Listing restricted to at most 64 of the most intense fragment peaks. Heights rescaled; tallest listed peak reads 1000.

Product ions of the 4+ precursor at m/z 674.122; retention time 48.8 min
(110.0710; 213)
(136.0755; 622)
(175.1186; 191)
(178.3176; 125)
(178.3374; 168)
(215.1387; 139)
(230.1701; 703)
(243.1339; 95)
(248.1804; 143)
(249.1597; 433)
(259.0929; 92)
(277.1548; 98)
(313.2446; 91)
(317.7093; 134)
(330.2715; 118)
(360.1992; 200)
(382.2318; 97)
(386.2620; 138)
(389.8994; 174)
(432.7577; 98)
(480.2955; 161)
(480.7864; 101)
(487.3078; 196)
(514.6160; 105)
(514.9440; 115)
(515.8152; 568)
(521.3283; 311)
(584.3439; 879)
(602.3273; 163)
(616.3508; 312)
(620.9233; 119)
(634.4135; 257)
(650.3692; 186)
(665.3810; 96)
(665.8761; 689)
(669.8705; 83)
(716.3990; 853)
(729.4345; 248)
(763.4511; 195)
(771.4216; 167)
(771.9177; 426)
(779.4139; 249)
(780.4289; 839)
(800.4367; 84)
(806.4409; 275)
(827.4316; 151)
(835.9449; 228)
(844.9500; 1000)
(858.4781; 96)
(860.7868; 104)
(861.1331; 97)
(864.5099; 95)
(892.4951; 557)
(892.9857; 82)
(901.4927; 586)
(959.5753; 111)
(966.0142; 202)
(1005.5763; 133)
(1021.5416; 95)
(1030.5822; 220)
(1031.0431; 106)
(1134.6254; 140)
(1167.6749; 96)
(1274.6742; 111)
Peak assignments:
175.1186: y1 +R
360.1992: y3 +NA
602.3273: y5 +LE
959.5753: y6 +K(+229.16)
480.2955: y6(2+)
515.8152: y7(2+) +A
1167.6749: y8 +H
584.3439: y8(2+)
389.8994: y8(3+)
665.8761: y9(2+) +Y
716.3990: y10(2+) +T
780.4289: y11(2+) +Q
844.9500: y12(2+) +E
901.4927: y13(2+) +L
966.0142: y14(2+) +E
806.4409: y16(3+) +K(+229.16)E
277.1548: b2 +LY
634.4135: b3 +K(+229.16)
317.7093: b3(2+)
763.4511: b4 +E
382.2318: b4(2+)
892.4951: b5 +E
1005.5763: b6 +L
1134.6254: b7 +E
771.4216: y11-H2O(2+)
771.9177: y11-NH3(2+)
835.9449: y12-H2O(2+)
892.9857: y13-NH3(2+)
249.1597: a2
669.8705: prec-NH3(4+)
215.1387: int(EL-CO)
243.1339: int(EL)
259.0929: int(EE)
487.3078: int(K(+229.16)E)
521.3283: int(YK(+229.16))
616.3508: int(K(+229.16)EE)
650.3692: int(YK(+229.16)E)
729.4345: int(K(+229.16)EEL)
779.4139: int(YK(+229.16)EE)
110.0710: imm(H)
136.0755: imm(Y)
230.1701: intact tag
Proposed peptides:
- LYK(+229.16)EELEQTYHAK(+229.16)LENAR, firm
Formula: C115[13C]8H195N29[15N]2O36; Monoisotopic mass: 2692.4590 Da; Bonds covered: 14 of 17; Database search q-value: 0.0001; Organism: Homo sapiens; Measured neutral mass: 2692.459 Da; Residues whose order the peaks leave open: L1-Y2, L14-E15, N16-A17

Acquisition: Sample organism: Homo sapiens. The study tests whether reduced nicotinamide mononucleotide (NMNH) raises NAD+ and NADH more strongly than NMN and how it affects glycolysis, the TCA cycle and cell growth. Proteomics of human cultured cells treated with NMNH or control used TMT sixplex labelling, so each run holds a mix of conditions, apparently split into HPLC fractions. Sample conditions: material: cultured cells. Digestion: trypsin. Instrument: Orbitrap Fusion Lumos; fragmentation: HCD.